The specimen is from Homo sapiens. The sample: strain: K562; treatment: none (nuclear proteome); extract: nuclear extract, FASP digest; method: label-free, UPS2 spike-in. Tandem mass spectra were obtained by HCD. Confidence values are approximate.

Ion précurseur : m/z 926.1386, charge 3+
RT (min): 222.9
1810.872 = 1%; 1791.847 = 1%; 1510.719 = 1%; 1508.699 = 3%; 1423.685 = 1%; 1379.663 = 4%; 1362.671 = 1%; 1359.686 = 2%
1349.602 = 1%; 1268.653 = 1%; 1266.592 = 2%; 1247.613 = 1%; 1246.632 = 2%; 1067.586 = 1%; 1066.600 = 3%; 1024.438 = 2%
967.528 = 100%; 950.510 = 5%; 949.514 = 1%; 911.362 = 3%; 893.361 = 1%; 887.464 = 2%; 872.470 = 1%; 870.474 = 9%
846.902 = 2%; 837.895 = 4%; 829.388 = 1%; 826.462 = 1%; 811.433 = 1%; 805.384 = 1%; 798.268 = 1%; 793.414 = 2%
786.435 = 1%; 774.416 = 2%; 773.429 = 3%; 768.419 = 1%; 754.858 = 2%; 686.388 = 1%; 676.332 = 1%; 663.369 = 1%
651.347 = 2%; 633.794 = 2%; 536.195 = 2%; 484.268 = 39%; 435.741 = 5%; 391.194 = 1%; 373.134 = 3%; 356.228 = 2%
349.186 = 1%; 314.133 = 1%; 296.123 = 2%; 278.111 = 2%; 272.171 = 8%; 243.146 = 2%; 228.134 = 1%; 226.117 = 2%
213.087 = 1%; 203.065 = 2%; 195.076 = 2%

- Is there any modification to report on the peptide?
  No modifications to list.

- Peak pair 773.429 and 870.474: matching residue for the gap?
  The step is 97.045; proline (P) has residue mass 97.053 and matches it.

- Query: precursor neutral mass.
  2775.394 Da, calculated as (m/z − 1.00728) × 3.

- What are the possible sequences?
    SDSTYEDLINKIETTVPPSGLNLNR (confidence 99%)

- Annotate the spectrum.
  967.528 y9, 484.268 y9^2, 870.474 y8, 950.510 y9-NH3, 435.741 y8^2, 1379.663 b12, 773.429 y7, 1508.699 b13, 911.362 b8, 373.134 b4-H2O, 1066.600 y10, 1024.438 b9, 754.858 b13^2, 243.146 int. NK, 1266.592 b11, 846.902 b15-H2O^2, 203.065 b2, 633.794 b11^2, 356.228 int. INK, 536.195 b5-H2O, 949.514 y9-H2O, 686.388 y6, 798.268 b7, 805.384 b14^2, 893.361 b8-H2O, 1791.847 b16-H2O, 228.134 int. IN

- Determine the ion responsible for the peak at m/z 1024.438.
  That's b9 at m/z 1024.438, in other words the first 9 residues (SDSTYEDLI), charge 1+.

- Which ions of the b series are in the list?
  b2, b7, b8, b9, b11, b12, b13 and b14.